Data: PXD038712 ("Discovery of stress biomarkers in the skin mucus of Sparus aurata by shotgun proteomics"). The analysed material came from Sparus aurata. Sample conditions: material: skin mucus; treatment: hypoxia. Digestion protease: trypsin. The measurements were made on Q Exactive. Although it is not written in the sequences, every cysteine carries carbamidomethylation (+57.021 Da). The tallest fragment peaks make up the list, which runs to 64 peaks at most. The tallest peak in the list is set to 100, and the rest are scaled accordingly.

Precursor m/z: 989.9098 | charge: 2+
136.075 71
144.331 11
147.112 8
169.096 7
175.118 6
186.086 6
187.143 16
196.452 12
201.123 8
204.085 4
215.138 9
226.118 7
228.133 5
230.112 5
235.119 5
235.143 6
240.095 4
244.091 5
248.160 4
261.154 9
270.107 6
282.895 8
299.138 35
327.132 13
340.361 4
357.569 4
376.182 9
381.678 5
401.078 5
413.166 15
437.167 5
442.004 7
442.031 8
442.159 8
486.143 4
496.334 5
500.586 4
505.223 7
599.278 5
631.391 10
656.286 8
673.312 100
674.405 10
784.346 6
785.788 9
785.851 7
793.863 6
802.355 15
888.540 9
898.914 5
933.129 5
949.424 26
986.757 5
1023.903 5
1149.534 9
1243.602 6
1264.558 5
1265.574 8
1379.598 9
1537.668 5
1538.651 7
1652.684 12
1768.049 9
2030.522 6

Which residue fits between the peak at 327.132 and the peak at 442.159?
The gap is 115.027, which matches aspartate (D), residue mass 115.027.

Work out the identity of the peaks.
147.112 (y1) | 261.154 (y2) | 376.182 (y3) | 505.223 (y4) | 673.312 (y6) | 802.355 (y7) | 949.424 (y8) | 1149.534 (y10) | 1264.558 (y11) | 1379.598 (y12) | 1537.668 (y14) | 1652.684 (y15) | 327.132 (b2) | 442.159 (b3) | 656.286 (y6-NH3) | 784.346 (y7-H2O) | 299.138 (a2) | 169.096 (internal PA) | 201.123 (internal SI) | 413.166 (internal PAED) | 437.167 (internal YDGT) | 136.075 (imm. Y)

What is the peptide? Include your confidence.
YYDGTDDSIFEPAEDNK
Reliability: almost certain

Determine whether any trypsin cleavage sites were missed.
Missed cleavages: none.

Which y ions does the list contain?
y1, y2, y3, y4, y6, y7, y8, y10, y11, y12, y14 and y15.

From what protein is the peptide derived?
Adenosine deaminase RNA specific (adar, A0A671WCS5), residues 1057 to 1073.